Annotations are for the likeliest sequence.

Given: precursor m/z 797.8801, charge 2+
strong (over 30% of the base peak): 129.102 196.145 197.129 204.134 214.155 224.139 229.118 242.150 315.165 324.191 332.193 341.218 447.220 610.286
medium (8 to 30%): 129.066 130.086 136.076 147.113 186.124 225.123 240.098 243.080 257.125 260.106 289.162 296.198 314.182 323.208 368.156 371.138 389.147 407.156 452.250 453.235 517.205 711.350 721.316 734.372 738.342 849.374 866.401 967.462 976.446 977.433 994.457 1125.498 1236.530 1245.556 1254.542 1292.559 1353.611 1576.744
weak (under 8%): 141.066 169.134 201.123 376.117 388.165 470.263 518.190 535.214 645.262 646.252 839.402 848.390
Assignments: 147.113 [y1 +K] | 204.134 [y2 +G] | 332.193 [y3 +Q] | 447.220 [y4 +D] | 610.286 [y5 +Y] | 738.342 [y6 +Q] | 866.401 [y7 +Q] | 994.457 [y8 +Q] | 1125.498 [y9 +M] | 1254.542 [y10 +E] | 1353.611 [y11 +V] | 242.150 [b2 +QL] | 341.218 [b3 +V] | 470.263 [b4 +E] | 129.102 [y1-18] | 130.086 [y1-17] | 186.124 [y2-18] | 314.182 [y3-18] | 315.165 [y3-17] | 721.316 [y6-17] | 848.390 [y7-18] | 849.374 [y7-17] | 976.446 [y8-18] | 977.433 [y8-17] | 1236.530 [y10-18] | 224.139 [b2-18] | 225.123 [b2-17] | 323.208 [b3-18] | 324.191 [b3-17] | 452.250 [b4-18] | 453.235 [b4-17] | 711.350 [b6-18] | 839.402 [b7-18] | 967.462 [b8-18] | 1245.556 [b10-18] | 214.155 [a2] | 201.123 [internal VE-28] | 229.118 [internal VE] | 257.125 [internal QQ] | 260.106 [internal MQ] | 371.138 [internal EMQ-18] | 388.165 [internal MQQ] | 389.147 [internal EMQ] | 407.156 [internal QYD] | 517.205 [internal EMQQ] | 535.214 [internal QQYD] | 136.076 [Imm-Y]
Top hit: QLVEMQQQYDQGK - almost certain, 99%
Chemical formula: C67H107N19O24S
Monoisotopic mass: 1593.7457 Da
Precursor mass error: -0.0 ppm
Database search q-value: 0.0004
Stretches of unproven order: Q1-L2

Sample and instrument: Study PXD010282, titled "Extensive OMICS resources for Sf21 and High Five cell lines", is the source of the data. Organisms in this study: Spodoptera frugiperda and Trichoplusia ni. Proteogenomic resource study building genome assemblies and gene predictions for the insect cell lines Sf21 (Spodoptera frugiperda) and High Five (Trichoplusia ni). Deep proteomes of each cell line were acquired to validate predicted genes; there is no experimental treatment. Recorded for this sample: strain: Sf21; material: cells; extract: tryptic peptides, high pH reversed-phase prefractionated; method: MaxQuant Andromeda peak list, HCD FTMS. Protease: trypsin. Peaks come from MaxQuant's processed lists, in which most multiply charged fragments are given as 1+.